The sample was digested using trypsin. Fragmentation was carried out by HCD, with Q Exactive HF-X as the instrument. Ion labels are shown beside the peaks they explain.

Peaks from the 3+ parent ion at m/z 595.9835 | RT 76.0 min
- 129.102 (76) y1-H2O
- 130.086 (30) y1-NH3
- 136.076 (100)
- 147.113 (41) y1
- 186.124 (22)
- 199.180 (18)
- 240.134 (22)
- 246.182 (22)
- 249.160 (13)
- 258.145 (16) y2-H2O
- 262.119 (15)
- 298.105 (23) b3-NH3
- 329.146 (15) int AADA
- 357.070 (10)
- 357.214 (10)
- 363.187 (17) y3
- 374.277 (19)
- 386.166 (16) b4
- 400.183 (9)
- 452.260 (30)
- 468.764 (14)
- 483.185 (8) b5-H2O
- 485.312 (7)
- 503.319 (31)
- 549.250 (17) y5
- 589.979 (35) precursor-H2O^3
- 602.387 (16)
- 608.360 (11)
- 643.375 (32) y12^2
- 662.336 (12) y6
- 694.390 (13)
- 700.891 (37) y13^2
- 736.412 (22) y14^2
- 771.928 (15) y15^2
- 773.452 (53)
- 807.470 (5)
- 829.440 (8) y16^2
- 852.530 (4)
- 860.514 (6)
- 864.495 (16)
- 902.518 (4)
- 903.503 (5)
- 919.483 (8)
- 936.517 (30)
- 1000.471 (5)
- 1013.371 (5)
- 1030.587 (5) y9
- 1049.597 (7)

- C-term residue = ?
  Lysine, written K.

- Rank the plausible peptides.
  QDAADAALRVLIGESEK (almost certain)

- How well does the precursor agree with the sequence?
  Error in ppm: +1.0 (calculated m/z 595.9829).

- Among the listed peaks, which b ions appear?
  b4.

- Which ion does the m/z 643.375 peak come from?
  The identity of the m/z 643.375 peak is y12^2: the last 12 residues (AALRVLIGESEK), charge 2+.